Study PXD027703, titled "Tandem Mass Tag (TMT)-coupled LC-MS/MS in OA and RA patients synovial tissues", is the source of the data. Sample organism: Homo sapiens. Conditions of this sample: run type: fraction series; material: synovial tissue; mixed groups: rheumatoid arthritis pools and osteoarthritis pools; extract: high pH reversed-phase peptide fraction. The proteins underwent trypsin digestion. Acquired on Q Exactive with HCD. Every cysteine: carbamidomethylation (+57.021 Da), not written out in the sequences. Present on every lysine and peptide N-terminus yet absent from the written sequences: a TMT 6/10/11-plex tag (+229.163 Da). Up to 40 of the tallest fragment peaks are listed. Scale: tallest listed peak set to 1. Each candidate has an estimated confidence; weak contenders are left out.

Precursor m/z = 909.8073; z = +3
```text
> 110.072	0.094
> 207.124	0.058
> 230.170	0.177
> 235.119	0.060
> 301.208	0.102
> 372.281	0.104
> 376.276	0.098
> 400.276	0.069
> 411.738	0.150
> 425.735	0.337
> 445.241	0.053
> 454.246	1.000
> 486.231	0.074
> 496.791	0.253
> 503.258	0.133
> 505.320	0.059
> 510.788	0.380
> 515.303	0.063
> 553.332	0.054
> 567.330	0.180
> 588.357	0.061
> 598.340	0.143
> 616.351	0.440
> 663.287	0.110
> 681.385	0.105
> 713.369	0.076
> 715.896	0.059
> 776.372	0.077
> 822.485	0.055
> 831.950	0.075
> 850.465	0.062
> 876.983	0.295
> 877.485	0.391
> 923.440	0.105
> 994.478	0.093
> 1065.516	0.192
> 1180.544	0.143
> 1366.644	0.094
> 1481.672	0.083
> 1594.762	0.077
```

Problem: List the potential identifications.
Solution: EVGTPHGIILDSVDAAFICPGSSR
How sure: 99%

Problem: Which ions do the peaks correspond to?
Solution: imm. H at 110.072; internal PH-CO at 207.124; whole tag at 230.170; internal PH at 235.119; b6^2 at 425.735; b7-H2O^2 at 445.241; b7^2 at 454.246; y5-NH3 at 486.231; y5 at 503.258; b8^2 at 510.788; b3 at 515.303; b9^2 at 567.330; a4 at 588.357; b4-H2O at 598.340; b4 at 616.351; y6 at 663.287; b11^2 at 681.385; b12-H2O^2 at 715.896; y7 at 776.372; b14^2 at 831.950; b6 at 850.465; y8 at 923.440; y9 at 994.478; y10 at 1065.516; y11 at 1180.544; y13 at 1366.644; y14 at 1481.672; y15 at 1594.762